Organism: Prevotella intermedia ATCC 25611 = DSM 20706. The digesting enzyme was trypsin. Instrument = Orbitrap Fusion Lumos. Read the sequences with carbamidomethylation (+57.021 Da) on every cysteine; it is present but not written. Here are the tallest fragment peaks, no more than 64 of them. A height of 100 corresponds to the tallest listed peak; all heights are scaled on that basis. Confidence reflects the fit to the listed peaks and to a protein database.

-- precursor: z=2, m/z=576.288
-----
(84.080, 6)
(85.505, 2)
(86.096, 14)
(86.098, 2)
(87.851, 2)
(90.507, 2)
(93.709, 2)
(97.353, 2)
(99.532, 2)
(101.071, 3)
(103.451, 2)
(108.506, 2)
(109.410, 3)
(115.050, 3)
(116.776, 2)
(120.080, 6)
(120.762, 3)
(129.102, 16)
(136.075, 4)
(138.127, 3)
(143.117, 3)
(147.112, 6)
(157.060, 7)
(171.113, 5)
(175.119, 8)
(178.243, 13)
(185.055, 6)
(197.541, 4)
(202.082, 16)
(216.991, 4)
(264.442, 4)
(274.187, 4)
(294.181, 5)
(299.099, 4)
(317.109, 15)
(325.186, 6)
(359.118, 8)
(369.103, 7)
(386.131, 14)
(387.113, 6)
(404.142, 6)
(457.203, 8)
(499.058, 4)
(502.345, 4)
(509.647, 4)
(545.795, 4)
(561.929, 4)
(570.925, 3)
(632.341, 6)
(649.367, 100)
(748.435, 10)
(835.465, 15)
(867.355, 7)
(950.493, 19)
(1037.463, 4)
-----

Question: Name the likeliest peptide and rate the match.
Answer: SNDSVPTLYR
Conf.: high, 99%

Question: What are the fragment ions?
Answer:
175.119	y1
649.367	y5
325.186	y5++
748.435	y6
835.465	y7
950.493	y8
202.082	b2
317.109	b3
404.142	b4
632.341	y5-NH3
185.055	b2-NH3
299.099	b3-H2O
386.131	b4-H2O
387.113	b4-NH3
86.096	immonium L/I
136.075	immonium Y

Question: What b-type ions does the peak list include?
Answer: b2, b3 and b4.